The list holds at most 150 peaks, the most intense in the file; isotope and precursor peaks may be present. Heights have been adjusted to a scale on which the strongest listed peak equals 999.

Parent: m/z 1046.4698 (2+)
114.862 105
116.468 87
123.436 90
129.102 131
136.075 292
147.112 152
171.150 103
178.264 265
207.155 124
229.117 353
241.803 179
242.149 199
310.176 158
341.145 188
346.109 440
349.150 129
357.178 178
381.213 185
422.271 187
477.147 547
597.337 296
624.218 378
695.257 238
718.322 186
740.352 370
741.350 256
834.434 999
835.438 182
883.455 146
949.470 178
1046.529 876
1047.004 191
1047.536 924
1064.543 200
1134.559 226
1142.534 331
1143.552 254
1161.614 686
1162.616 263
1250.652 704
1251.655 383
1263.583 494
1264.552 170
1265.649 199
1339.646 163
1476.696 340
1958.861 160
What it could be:
* [Acetyl]-MDGMFAM[Oxidation]PGAAAGAASPQQPK, probability 90%
Mods: acetylation on the N-terminus and oxidation on M7 | Chemical formula: C88H138N24O29S3 | Calculated monoisotopic mass: 2090.9224 Da | Precursor error: +1.3 ppm | Matched intensity: 25% | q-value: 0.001 | Observed mass: 2090.925 Da
Explained peaks: 129.102 [y1-H2O]; 147.112 [y1]; 346.109 [b3]; 477.147 [b4]; 597.337 [y5]; 624.218 [b5]; 695.257 [b6]; 883.455 [y9]; 1250.652 [y14]; 1251.655 [y14 isotope]

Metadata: Sample details: organism: Saccharomyces cerevisiae. Proteolysis: trypsin. Fragmentation method: HCD.